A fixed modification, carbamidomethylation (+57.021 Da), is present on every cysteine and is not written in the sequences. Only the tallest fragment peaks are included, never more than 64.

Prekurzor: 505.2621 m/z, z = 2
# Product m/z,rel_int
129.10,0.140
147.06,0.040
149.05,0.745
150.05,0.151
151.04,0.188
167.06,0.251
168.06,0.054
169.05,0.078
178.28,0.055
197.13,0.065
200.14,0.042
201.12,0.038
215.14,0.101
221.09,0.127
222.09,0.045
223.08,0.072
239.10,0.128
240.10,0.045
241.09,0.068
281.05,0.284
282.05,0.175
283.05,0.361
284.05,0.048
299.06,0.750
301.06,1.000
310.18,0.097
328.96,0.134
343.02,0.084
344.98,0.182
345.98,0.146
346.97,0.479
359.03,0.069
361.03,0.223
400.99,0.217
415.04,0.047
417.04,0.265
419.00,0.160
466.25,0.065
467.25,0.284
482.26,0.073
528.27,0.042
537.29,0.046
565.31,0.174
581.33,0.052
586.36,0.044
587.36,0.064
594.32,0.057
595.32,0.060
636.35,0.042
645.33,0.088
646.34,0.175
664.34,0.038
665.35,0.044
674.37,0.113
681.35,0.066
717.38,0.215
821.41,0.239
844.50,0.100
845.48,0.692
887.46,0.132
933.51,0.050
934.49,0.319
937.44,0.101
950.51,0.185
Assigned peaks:
- y(2) +KY, 310.18
- y(4) +TA, 482.26
- y(5) +V, 581.33
- z(4), 466.25
- z(5) +V, 565.31
- b(5), 528.27
- c(6), 646.34
- c(7) +A, 717.38
- c(8) +K, 845.48
- z(4)+H, 467.25
- z(6)+H, 681.35
- c(6)-H, 645.33
- a(2), 215.14
Matches:
#1 ELADVTAKY | 0.99
Chemical formula: C45H72N10O16
Precursor error: -3.1 ppm
Matched intensity: 20%
Bonds covered: 5 of 8
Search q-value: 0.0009
From protein: Nuclear receptor subfamily 6 group A member 1 (NR6A1, Q15406)
Residues the ladder does not order: E1-D4

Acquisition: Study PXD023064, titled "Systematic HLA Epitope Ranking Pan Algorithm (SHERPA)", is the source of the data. This one is from Homo sapiens. Note that the peptides were measured with no protease digestion. Run on Orbitrap Fusion Lumos, fragmented with EThcD.